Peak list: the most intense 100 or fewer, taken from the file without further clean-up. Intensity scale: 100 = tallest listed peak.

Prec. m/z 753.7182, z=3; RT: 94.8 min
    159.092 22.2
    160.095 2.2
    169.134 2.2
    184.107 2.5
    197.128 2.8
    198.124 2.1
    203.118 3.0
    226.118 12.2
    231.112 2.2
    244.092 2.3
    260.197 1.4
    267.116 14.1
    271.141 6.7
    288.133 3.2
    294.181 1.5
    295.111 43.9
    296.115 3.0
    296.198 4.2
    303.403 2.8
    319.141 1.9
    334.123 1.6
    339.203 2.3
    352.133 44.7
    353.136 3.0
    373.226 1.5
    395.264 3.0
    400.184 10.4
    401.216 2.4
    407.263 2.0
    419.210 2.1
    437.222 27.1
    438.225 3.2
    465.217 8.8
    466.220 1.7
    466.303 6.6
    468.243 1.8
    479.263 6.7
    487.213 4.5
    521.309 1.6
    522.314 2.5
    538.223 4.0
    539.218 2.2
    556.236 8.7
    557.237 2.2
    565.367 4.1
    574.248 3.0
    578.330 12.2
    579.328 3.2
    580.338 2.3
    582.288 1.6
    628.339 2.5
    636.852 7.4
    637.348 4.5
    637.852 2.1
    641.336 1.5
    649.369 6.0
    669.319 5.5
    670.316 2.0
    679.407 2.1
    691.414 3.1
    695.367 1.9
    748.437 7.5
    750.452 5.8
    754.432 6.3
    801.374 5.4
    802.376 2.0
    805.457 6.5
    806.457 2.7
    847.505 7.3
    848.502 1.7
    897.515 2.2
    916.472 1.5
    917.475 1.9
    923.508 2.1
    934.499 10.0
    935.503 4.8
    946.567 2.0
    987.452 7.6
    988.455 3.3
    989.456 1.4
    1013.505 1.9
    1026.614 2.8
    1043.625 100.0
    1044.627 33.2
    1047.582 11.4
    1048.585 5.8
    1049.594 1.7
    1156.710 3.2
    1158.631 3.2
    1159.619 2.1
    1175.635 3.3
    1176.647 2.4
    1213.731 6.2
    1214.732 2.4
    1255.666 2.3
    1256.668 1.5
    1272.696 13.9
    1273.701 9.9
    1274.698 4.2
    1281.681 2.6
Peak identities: 260.197 y2+ +IK, 407.263 y3+ +F, 521.309 y4+ +N, 578.330 y5+ +G, 691.414 y6+ +I, 805.457 y7+ +N, 934.499 y8+ +E, 1047.582 y9+ +L, 1175.635 y10+ +Q, 1272.696 y11+ +P, 636.852 y11++, 271.141 b2+ +[Carbamidomethyl]-VN, 400.184 b3+ +E, 487.213 b4+ +S, 574.248 b5+ +S, 801.374 b7+ +LN, 987.452 b8+ +W, 917.475 y8-NH3+, 1255.666 y11-NH3+, 628.339 y11-NH3++, 556.236 b5-H2O+, 669.319 b6-H2O+, 319.141 internal-GNF, 339.203 internal-PQL, 468.243 internal-PQLE, 582.288 internal-PQLEN, 695.367 internal-PQLENI, 159.092 W immonium, 160.095 W immonium M+1, 557.237 b5-H2O+ M+1, 637.348 y11++ M+1, 637.852 y11++ M+2, 802.376 b7+ M+1, 806.457 y7+ M+1, 935.503 y8+ M+1, 988.455 b8+ M+1, 989.456 b8+ M+2, 1048.585 y9+ M+1, 1049.594 y9+ M+2, 1176.647 y10+ M+1, 1256.668 y11-NH3+ M+1, 1273.701 y11+ M+1, 1274.698 y11+ M+2
Ranked matches:
  [Carbamidomethyl]-VNESSLNWPQLENIGNFIK - 75%

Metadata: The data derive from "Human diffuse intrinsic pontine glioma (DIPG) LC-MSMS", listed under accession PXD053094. Sample organism: Homo sapiens. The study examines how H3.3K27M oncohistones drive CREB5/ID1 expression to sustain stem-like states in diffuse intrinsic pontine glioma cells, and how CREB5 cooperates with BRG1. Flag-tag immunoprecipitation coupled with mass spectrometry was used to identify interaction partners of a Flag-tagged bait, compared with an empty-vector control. The sample: material: anti-Flag immunoprecipitate from whole-cell lysate; extract: Flag affinity pull-down, SDS-PAGE gel bands. The sample was digested using trypsin. Setup: Q Exactive HF, HCD.